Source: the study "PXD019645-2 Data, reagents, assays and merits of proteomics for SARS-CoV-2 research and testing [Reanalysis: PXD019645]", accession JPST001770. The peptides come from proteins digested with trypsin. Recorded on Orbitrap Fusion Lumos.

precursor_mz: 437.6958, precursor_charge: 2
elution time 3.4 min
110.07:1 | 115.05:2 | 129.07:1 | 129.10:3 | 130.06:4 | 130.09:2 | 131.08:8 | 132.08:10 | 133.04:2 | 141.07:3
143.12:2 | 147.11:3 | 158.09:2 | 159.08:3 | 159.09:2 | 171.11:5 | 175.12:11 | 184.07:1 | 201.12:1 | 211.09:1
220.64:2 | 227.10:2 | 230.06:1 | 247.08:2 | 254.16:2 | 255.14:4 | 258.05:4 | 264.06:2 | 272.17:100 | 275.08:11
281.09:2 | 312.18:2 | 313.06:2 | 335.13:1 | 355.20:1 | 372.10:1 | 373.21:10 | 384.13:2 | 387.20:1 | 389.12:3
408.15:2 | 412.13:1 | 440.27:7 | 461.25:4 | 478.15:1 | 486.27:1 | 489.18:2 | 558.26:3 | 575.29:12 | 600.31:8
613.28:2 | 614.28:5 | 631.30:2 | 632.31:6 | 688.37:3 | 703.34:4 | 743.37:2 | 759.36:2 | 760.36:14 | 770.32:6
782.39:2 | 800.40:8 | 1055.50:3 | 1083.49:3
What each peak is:
ion	m/z
y2+	272.17
y1+	175.12
b2+	275.08
y5+	600.31
b2-NH3+	258.05
y2-NH3+	255.14
b3+	389.12
imm. C(cam)	133.04
y1-NH3+	158.09
a2+	247.08
y2-H2O+	254.16
int(C[+57.0215]NVD)	489.18
y3+	387.20
y4+	486.27
b3-NH3+	372.10
Possible sequences: {"NC[+57.0215]NVDPR": "firm"}
Molecular formula: C33H55N13O13S | Theoretical neutral mass: 873.3763 Da | Share of listed intensity explained: 47% | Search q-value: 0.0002 | Observed mass: 873.377 Da